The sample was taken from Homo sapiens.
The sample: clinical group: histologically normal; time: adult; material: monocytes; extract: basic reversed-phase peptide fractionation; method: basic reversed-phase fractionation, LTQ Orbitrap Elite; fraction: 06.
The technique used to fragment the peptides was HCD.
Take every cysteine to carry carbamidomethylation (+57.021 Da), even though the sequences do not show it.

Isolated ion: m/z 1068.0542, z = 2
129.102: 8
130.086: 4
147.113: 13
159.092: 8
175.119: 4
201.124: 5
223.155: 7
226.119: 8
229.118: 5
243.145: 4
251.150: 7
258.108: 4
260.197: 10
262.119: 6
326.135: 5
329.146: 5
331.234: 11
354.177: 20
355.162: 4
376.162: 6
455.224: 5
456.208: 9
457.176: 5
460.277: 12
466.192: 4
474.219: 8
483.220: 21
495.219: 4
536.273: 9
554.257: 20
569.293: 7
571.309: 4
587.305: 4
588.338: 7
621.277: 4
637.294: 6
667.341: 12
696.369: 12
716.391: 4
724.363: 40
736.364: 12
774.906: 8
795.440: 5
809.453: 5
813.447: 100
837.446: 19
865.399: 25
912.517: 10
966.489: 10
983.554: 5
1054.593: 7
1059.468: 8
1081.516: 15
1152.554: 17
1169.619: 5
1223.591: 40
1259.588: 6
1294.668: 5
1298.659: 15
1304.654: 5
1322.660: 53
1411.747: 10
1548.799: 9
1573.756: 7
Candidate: DLSGTLHIEDAAVPGAQEALK
Confidence in the match: 99%
Mods: none; Molecular formula: C92H151N25O33; Monoisotopic mass: 2134.0906 Da; Share of listed intensity explained: 82%; Source protein: Haloacid dehalogenase-like hydrolase domain-containing protein 2 (HDHD2, Q9H0R4); Residues: 13-33; Order taken from the database: D1-L2, S3-T5, G15-A16
What each peak is: 129.102 (y1-H2O), 130.086 (y1-NH3), 147.113 (y1), 201.124 (a2), 223.155 (internal LH-CO), 226.119 (internal PGA), 229.118 (b2), 251.150 (internal LH), 258.108 (internal QE), 260.197 (y2), 329.146 (internal AQE), 331.234 (y3), 354.177 (internal PGAQ), 355.162 (b4-H2O), 456.208 (b5-H2O), 460.277 (y4), 474.219 (b5), 483.220 (internal PGAQE), 495.219 (internal HIED), 554.257 (internal PGAQEA), 569.293 (b6-H2O), 571.309 (y5-NH3), 587.305 (b6), 588.338 (y5), 696.369 (a7), 716.391 (y7), 724.363 (b7), 774.906 (y15++), 795.440 (y8-H2O), 809.453 (a8), 813.447 (y8), 837.446 (b8), 912.517 (y9), 966.489 (b9), 983.554 (y10), 1054.593 (y11), 1081.516 (b10), 1152.554 (b11), 1169.619 (y12), 1223.591 (b12), 1294.668 (a13), 1298.659 (y13), 1304.654 (b13-H2O), 1322.660 (b13), 1411.747 (y14), 1548.799 (y15)